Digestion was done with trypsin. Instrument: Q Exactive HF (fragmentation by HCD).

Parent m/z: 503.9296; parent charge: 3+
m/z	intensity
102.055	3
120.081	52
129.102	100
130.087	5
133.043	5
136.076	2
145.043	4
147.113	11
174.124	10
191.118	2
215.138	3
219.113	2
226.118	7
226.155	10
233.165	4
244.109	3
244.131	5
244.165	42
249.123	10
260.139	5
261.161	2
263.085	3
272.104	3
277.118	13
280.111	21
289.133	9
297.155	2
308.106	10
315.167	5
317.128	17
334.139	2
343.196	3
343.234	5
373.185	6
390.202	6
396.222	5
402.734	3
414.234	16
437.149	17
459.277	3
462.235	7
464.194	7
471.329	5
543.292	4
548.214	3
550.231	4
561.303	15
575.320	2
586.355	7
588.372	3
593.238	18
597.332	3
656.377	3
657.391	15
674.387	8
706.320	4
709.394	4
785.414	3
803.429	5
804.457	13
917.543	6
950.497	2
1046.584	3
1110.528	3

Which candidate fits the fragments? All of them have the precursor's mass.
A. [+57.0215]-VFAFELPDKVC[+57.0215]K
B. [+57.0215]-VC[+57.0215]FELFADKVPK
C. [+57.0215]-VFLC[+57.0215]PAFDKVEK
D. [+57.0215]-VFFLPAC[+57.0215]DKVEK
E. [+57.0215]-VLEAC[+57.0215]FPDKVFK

B, i.e. [+57.0215]-VC[+57.0215]FELFADKVPK.

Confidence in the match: 90%
Matched peaks: 129.10: a1, 120.08: Imm-F, 244.17: y2, 280.11: internal C[+57.0215]F-CO, 593.24: b4, 437.15: internal C[+57.0215]FE, 317.13: b2, 414.23: internal ADKV, 657.39: y6, 277.12: internal FE, 804.46: y7, 147.11: y1, 226.16: y2-H2O, 249.12: internal FE-CO, 308.11: internal C[+57.0215]F, 289.13: a2, 462.24: internal FADK, 464.19: b3, 586.36: y5, 390.20: internal FEL, 917.54: y8, 130.09: y1-NH3, 133.04: Imm-C(cam), 315.17: internal ADK, 244.13: internal DK, 471.33: y4, 343.23: y3, 706.32: b5, 233.17: internal LF-CO, 550.23: internal C[+57.0215]FEL, 1046.58: y9, 343.20: internal DKV, 402.73: y7^2, 597.33: y10^2, 102.06: Imm-E, 459.28: y8^2, 334.14: internal FAD, 261.16: internal LF, 191.12: internal FA-CO, 219.11: internal FA